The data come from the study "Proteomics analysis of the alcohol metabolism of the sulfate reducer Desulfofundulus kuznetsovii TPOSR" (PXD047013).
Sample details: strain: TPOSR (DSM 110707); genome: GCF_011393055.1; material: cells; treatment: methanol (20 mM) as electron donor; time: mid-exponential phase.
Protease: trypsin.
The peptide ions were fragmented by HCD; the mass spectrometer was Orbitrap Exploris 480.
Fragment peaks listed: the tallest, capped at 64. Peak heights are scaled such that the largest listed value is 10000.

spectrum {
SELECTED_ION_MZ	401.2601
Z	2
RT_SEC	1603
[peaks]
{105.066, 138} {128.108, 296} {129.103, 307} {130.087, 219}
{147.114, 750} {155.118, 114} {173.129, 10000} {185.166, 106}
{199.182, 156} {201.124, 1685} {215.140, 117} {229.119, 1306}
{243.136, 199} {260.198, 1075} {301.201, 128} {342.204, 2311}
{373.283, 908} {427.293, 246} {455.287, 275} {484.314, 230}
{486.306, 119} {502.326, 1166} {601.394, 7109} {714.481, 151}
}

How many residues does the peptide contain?
Its length is 7 residues.

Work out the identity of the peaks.
147.114 y1 +K, 260.198 y2 +I, 373.283 y3 +L, 502.326 y4 +E, 601.394 y5 +V, 301.201 y5^2, 714.481 y6 +I, 201.124 b2 +SI, 129.103 y1-H2O, 130.087 y1-NH3, 484.314 y4-H2O, 173.129 a2, 215.140 internal EL-CO, 229.119 internal VE, 243.136 internal EL, 342.204 internal IVE, 455.287 internal IVEL

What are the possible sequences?
  SIVELIK: 99%

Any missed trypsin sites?
It has none.